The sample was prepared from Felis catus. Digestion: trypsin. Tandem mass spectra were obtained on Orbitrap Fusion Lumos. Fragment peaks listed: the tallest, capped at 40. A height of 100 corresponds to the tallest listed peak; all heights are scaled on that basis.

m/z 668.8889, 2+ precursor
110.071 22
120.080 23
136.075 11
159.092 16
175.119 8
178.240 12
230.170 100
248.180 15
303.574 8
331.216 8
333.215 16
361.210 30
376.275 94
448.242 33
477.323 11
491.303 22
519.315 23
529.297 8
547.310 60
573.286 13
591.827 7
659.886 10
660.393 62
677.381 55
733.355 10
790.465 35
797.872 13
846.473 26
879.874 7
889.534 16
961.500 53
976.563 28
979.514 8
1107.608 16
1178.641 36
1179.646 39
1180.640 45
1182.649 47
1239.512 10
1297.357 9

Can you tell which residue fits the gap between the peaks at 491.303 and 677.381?
The gap is 186.078, which matches tryptophan (W), residue mass 186.079.

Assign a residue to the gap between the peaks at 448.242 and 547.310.
They sit 99.068 apart, and that matches valine (V) (residue mass 99.068).

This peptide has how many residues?
7 residues.

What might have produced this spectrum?
(tmt)-MSVIWDK(tmt) - very strong

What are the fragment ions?
imm(W) at 159.092; whole tag at 230.170; a(1) at 333.215; b(1) at 361.210; y(1) at 376.275; b(2) at 448.242; y(2) at 491.303; a(3) at 519.315; b(3)-H2O at 529.297; b(3) at 547.310; prec-H2O^2 at 659.886; b(4) at 660.393; y(3) at 677.381; y(4) at 790.465; b(5) at 846.473; y(5) at 889.534; b(6) at 961.500; y(6) at 976.563

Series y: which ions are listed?
y1, y2, y3, y4, y5 and y6.

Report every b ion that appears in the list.
b1, b2, b3, b4, b5 and b6.